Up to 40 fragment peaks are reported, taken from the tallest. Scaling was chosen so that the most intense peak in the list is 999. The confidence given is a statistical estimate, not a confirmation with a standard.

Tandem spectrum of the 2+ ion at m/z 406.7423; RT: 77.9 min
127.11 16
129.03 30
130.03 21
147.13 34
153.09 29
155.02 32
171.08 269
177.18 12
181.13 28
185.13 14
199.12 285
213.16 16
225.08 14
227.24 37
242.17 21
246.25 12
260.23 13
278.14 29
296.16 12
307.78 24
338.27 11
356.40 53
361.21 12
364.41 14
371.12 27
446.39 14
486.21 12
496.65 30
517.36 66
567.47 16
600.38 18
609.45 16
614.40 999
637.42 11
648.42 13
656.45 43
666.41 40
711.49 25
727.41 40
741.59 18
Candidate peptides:
* TPPAWLK (prob. 0.90)
Modifications: none
Elemental formula: C40H61N9O9
Precursor error: +13.3 ppm
Bond coverage: 4 of 6
Residues whose order the peaks leave open: A4-L6
Assigned peaks:
  147.13 y1
  517.36 y4
  614.40 y5
  307.78 y5(2+)
  711.49 y6
  356.40 y6(2+)
  199.12 b2
  666.41 b6
  242.17 y2-18
  181.13 b2-18
  278.14 b3-18
  171.08 a2

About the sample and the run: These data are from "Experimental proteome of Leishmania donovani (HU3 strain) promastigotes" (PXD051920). Organism: Leishmania donovani. Mid-log promastigotes lysed in SDS/urea buffer; S-Trap trypsin digestion or short-run SDS-PAGE in-gel digestion with trypsin or chymotrypsin; C18 desalting; nanoLC (180 min gradient, C18) on LTQ-Orbitrap Velos Pro, top-20 DDA with dynamic exclusion. Sample conditions: strain: HU3; material: promastigote cells; time: mid-logarithmic growth phase; medium: RPMI with 10% fetal bovine serum and hemin. Digestion protease: trypsin. Acquired on LTQ Orbitrap Velos. Fragment masses are of low resolution, good to about 0.5 m/z.